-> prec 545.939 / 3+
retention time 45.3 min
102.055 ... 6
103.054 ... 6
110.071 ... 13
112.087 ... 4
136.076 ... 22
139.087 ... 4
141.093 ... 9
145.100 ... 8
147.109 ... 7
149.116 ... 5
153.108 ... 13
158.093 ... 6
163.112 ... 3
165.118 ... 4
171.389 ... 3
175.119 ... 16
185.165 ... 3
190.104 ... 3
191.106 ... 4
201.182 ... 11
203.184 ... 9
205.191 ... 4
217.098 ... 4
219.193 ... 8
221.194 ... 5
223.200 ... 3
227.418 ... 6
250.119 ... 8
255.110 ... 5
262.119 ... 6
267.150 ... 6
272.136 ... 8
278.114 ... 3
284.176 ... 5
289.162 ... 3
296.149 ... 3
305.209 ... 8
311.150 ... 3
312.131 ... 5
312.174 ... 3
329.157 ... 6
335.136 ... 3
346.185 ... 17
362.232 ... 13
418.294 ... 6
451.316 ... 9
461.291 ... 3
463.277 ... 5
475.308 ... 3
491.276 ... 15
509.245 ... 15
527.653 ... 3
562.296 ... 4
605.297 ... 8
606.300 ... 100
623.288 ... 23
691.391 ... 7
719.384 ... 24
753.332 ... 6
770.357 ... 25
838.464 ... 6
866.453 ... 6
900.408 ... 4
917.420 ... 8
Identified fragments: y(1) at 175.119, y(2) at 289.162, y(3) at 346.185, y(4) at 509.245, y(5) at 623.288, y(6) at 770.357, y(7) at 917.420, b(1) at 362.232, b(2) at 491.276, b(3) at 606.300, b(4) at 719.384, b(5) at 866.453, y(1)-NH3 at 158.093, y(2)-NH3 at 272.136, y(3)-NH3 at 329.157, y(6)-NH3 at 753.332, y(7)-NH3 at 900.408, a(2) at 463.277, a(4) at 691.391, a(5) at 838.464, int. NY-CO at 250.119, int. FN at 262.119, int. NY at 278.114, int. NYG at 335.136, imm(E) at 102.055, imm(R-NH3) at 112.087, imm(Y) at 136.076, tag ion at 305.209
ID: [iTRAQ8plex]-GEDLFFNYGNR, almost certain, 99%
Formula: C67[13C]7H106N19[15N]O22; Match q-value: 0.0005; Protein: Macrophage mannose receptor 1 (MRC1, A0A452FV13); Position in protein: 112-122; Organism: Capra hircus; Stretches of unproven order: none

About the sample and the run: Sample organism: Capra hircus. The sample: strain: Anhui white goat; material: ovary; itraq mix: prepubertal and pubertal ovaries. Proteins were subjected to digestion with trypsin. Instrument used: Q Exactive HF.